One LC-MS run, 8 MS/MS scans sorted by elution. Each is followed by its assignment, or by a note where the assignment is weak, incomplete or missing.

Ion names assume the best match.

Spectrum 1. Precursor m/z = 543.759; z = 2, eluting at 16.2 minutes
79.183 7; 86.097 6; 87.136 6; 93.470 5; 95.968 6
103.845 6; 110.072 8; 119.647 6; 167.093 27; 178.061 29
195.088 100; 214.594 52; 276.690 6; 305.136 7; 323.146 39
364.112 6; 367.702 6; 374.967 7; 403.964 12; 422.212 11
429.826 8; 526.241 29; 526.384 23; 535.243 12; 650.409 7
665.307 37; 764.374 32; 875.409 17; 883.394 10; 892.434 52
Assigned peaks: 110.07 imm(H), 167.09 a2, 195.09 b2, 305.14 b3-H2O, 323.15 b3, 422.21 b4, 535.24 parent-NH3 2+, 665.31 y6, 764.37 y7, 875.41 y8-NH3, 892.43 y8
Best candidate: GHQVGSC[Carbamidomethyl]VSR - 80%

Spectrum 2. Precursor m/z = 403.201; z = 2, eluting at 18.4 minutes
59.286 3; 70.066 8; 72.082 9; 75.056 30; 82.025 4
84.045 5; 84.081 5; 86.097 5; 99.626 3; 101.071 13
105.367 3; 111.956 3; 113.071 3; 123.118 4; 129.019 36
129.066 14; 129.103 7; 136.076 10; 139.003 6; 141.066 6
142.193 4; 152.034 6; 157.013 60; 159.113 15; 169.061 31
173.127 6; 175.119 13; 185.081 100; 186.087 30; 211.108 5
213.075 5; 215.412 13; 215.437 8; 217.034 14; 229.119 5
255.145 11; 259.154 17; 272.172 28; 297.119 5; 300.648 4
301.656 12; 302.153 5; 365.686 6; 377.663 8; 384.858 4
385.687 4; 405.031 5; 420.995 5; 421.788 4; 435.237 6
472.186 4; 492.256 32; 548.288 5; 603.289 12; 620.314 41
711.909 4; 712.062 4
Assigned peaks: 70.07 imm(P), 84.05 imm(Q-NH3), 101.07 imm(Q), 136.08 imm(Y), 169.06 b2-NH3, 175.12 y1, 186.09 b2, 255.15 y2-NH3, 272.17 y2, 297.12 b3-NH3, 435.24 y3, 492.26 y4, 603.29 y5-NH3, 620.31 y5
Best candidate: GQQGYPR - 90%

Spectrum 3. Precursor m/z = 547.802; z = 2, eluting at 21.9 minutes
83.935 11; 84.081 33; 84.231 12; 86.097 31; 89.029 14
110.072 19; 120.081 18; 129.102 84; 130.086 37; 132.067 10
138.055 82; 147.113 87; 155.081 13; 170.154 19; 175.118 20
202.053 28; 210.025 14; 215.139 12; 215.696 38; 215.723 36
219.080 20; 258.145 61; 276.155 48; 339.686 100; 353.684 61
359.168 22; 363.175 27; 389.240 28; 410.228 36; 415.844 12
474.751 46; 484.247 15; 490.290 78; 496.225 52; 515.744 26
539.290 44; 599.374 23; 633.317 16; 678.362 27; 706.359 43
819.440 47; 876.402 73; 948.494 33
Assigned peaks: 84.08 imm(K-NH3), 86.10 imm(L/I), 110.07 imm(H), 129.10 y1-H2O, 130.09 y1-NH3, 147.11 y1, 258.15 y2-H2O, 276.16 y2, 353.68 b6 2+, 359.17 b3, 389.24 y3, 410.23 b7 2+, 474.75 b8 2+, 490.29 y8 2+, 496.23 b4, 539.29 parent-NH3 2+, 599.37 y5, 706.36 b6, 819.44 b7, 948.49 b8
Best candidate: DSRHPLLEK - 90%

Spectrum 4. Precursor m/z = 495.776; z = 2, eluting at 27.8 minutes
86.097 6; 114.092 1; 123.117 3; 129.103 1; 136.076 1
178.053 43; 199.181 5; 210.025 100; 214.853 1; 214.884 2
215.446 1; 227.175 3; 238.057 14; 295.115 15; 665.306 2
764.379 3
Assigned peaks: 86.10 imm(L/I), 129.10 y1-H2O, 199.18 a2, 227.18 b2, 665.31 y6, 764.38 y7
Best candidate: LIVTTNDSK - 75%

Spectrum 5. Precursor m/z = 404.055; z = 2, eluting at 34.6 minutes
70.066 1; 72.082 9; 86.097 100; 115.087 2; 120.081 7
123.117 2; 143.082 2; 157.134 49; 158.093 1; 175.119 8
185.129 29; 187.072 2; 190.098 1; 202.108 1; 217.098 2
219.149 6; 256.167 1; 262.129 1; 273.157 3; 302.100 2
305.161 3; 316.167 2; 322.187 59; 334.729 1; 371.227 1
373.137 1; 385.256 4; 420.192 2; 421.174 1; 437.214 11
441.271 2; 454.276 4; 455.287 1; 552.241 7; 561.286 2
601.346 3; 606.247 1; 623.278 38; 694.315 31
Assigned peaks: no ion series assigned
Best candidate: none found
Seems to contain ions of: LAADDFR/2 at m/z 404.20, with 175.12 y1, 185.13 b2, 256.17 b3, 322.19 y2, 437.21 y3, 552.24 y4, 623.28 y5, 694.32 y6

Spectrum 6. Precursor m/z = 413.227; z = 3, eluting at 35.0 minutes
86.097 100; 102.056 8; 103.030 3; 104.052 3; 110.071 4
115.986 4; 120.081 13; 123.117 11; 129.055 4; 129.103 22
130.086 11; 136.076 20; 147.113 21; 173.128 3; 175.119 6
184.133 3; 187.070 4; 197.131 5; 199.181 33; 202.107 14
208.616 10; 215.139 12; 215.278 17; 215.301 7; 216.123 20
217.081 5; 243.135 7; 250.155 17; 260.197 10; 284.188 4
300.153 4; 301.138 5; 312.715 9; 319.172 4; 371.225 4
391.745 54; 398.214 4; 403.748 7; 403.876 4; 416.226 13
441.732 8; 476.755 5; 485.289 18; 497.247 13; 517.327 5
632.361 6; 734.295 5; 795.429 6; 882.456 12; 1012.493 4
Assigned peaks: 86.10 imm(L/I), 102.06 imm(E), 129.10 y1-H2O, 130.09 y1-NH3, 136.08 imm(Y), 147.11 y1, 199.18 a2, 215.14 internal-IE-CO, 217.08 internal-ES, 243.14 internal-IE, 260.20 y2, 371.23 y3-H2O, 398.21 y6 2+, 441.73 y7 2+, 497.25 y8-H2O 2+, 632.36 y5, 795.43 y6, 882.46 y7
Best candidate: LIESYDKELK - 95%

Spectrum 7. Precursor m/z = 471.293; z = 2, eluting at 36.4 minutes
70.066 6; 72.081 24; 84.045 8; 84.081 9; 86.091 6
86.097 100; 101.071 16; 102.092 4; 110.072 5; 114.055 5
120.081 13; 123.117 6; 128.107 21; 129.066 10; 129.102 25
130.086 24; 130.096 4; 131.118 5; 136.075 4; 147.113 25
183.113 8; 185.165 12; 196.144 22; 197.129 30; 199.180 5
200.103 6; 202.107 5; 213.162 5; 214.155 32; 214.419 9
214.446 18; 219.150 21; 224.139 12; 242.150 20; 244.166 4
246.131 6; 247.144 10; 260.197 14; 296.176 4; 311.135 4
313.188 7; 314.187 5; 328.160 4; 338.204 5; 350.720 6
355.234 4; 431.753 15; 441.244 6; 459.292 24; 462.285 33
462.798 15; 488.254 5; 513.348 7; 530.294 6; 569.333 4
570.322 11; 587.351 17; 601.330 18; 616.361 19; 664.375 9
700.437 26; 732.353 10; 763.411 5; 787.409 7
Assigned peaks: 84.05 imm(Q-NH3), 84.08 imm(K-NH3), 86.10 imm(L/I), 101.07 a1, 129.10 y1-H2O, 130.09 y1-NH3, 147.11 y1, 200.10 internal-QA, 214.16 a2, 224.14 b2-H2O, 242.15 b2, 260.20 y2, 313.19 internal-LQA, 328.16 internal-QAQ, 338.20 b3-NH3, 350.72 y6 2+, 355.23 b3, 441.24 internal-LQAQ, 459.29 y4, 462.29 parent-H2O 2+, 570.32 y5-NH3, 587.35 y5, 664.38 b6-H2O, 700.44 y6
Best candidate: QILQAQIK - 75%

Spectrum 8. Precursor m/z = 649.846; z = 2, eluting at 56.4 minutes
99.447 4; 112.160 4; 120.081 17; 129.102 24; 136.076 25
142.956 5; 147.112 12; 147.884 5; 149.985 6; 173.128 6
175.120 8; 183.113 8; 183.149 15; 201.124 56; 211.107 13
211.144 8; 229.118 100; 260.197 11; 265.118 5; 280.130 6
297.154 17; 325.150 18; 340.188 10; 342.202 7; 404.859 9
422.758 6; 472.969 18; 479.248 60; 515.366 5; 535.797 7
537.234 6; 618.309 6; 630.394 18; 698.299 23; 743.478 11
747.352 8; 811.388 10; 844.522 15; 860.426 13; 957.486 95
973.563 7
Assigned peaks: 129.10 y1-H2O, 147.11 y1, 183.15 internal-IP-CO, 201.12 a2, 211.11 b2-H2O, 211.14 internal-IP, 229.12 b2, 260.20 y2, 340.19 internal-PLE, 342.20 b3, 479.25 y8 2+, 618.31 y5, 698.30 internal-PLENED, 747.35 y6, 957.49 y8
Best candidate: EVIPLENEDLK - 98%

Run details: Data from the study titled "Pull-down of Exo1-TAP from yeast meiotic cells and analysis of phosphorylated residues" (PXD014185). In terms of species, the sample is from Saccharomyces cerevisiae. Sample conditions: strain: VBD2070; material: meiotic cells; genotype: ndt80 deletion, Exo1-TAP, inducible CDC5; treatment: CDC5 induction; time: 8 h 15 min in meiosis (1 h 15 min after CDC5 induction); medium: sporulation medium; extract: Exo1-TAP pull-down, excised gel band. Proteolysis was carried out with trypsin. Measured on Q Exactive HF-X (HCD).